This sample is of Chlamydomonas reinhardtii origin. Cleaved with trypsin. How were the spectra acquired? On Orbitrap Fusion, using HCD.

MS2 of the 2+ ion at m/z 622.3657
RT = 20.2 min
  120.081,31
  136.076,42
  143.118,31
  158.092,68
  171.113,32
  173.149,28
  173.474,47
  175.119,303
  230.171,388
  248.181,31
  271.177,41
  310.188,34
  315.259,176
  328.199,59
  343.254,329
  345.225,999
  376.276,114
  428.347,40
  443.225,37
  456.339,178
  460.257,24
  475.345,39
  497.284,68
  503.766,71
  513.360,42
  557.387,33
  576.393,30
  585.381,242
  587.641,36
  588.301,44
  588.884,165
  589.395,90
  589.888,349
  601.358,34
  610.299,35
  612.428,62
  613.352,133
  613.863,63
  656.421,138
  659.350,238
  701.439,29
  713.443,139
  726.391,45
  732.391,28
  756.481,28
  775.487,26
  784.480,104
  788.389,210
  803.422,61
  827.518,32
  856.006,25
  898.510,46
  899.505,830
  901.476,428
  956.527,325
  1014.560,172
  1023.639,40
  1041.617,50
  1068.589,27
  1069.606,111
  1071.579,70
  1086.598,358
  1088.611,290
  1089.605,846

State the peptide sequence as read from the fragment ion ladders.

Precursor (2+) at m/z 622.3657: neutral mass 1242.717 Da.

From the C-terminus, the y series, with water plus one proton (19.018) as its origin:
y1 175.119: +156.101 = R
y3 345.225: +170.106 = possibly A + V, or G + L/I
y4 460.257: +115.032 = D
y 659.350: +199.093 = possibly A + Q
y 788.389: +129.039 = E
y 901.476: +113.087 = L/I
From the final y ion to the whole peptide (MH+): 342.25 = L/I with the terminal +229.16

b ions read from the N-terminal end; the starting point is a proton (1.007):
b1 343.254: +342.247 = L/I with the terminal +229.16
b2 456.339: +113.085 = L/I
b3 585.381: +129.042 = E
b4 656.421: +71.040 = A
b5 713.443: +57.022 = G
b6 784.480: +71.037 = A
b7 899.505: +115.025 = D
b8 956.527: +57.022 = G
b9 1069.606: +113.079 = L/I
From the last b ion up to MH+ less water: 156.11 = R

The matched sequence, (tmt)-LIEAGADGLR, has a theoretical mass of 1242.713 Da. The masses do not tell L from I, so that choice is not read from the ladders.

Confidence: near certain
Fragment assignments: 143.118 internal GL-CO, 158.092 y1-NH3, 171.113 internal GL, 175.119 y1, 230.171 cleaved tag, 271.177 y2-NH3, 315.259 a1, 328.199 y3-NH3, 343.254 b1, 345.225 y3, 428.347 a2, 443.225 y4-NH3, 456.339 b2, 460.257 y4, 557.387 a3, 585.381 b3, 613.352 prec-H2O^2, 656.421 b4, 659.350 y7, 713.443 b5, 756.481 a6, 784.480 b6, 788.389 y8, 899.505 b7, 901.476 y9, 956.527 b8, 1041.617 a9, 1069.606 b9